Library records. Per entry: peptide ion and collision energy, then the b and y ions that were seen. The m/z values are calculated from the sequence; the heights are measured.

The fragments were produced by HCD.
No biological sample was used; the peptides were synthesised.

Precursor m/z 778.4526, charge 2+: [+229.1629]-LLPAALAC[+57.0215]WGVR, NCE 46
175.119	32 y1
274.187	2 y2
331.209	7 y3
343.254	100 b1
456.338	35 b2
517.288	9 y4
553.391	2 b3
624.428	16 b4
677.319	4 y5
695.465	24 b5
748.356	6 y6
808.549	8 b6
861.440	3 y7
879.586	4 b7
932.477	5 y8
1003.514	5 y9
1039.617	1 b8
1100.567	23 y10
1213.651	5 y11

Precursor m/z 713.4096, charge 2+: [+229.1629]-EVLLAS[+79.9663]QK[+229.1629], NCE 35
359.213	100 b1
376.276	38 y1
458.281	85 b2
504.334	32 y2
571.365	86 b3
671.333	3 y3
684.449	53 b4
755.486	19 b5

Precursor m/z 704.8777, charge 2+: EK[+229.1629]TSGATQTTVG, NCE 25
175.108	19 y2
276.155	19 y3
377.203	22 y4
452.750	16 b7 2+
487.308	28 b2
505.262	9 y5
516.780	66 b8 2+
567.304	84 b9 2+
606.309	6 y6
617.827	100 b10 2+
640.356	25 y11 2+
667.362	72 b11 2+
803.446	38 b6
904.494	47 b7
1032.552	62 b8
1133.600	38 b9
1234.648	12 b10

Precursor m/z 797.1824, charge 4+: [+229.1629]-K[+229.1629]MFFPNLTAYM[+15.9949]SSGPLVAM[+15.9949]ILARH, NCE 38
156.077	46 y1
312.178	5 y2
383.215	10 y3
463.766	5 y8 2+
496.299	15 y4
506.806	32 b4 2+
609.383	15 y5
612.354	74 b6 2+
668.896	51 b7 2+
719.420	60 b8 2+
754.939	100 b9 2+
756.419	10 y6
827.456	24 y7
836.470	33 b10 2+
865.537	8 b3
909.988	12 b11 2+
926.524	13 y8
953.504	6 b12 2+
997.020	5 b13 2+
1012.605	16 b4
1136.661	9 y10

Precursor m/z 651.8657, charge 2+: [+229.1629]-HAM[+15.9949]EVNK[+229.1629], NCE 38
367.229	100 b1
376.276	60 y1
438.266	66 b2
490.319	46 y2
585.302	4 b3
589.387	43 y3
714.344	10 b4
718.430	28 y4
813.413	6 b5
865.465	10 y5
927.456	3 b6
936.502	13 y6

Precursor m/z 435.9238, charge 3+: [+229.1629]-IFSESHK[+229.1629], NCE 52
257.171	17 y2 2+
300.687	1 y3 2+
343.254	100 b1
376.276	90 y1
490.323	41 b2
513.335	8 y2
577.355	16 b3
600.367	2 y3
706.397	4 b4

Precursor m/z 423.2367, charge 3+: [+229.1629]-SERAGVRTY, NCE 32
182.081	40 y1
283.129	21 y2
301.677	50 b3 2+
317.202	26 b1
333.682	4 y6 2+
337.195	5 b4 2+
365.706	20 b5 2+
411.733	40 y7 2+
415.240	39 b6 2+
439.230	29 y3
446.245	68 b2
476.254	15 y8 2+
493.291	5 b7 2+
538.298	23 y4
595.320	100 y5
666.357	87 y6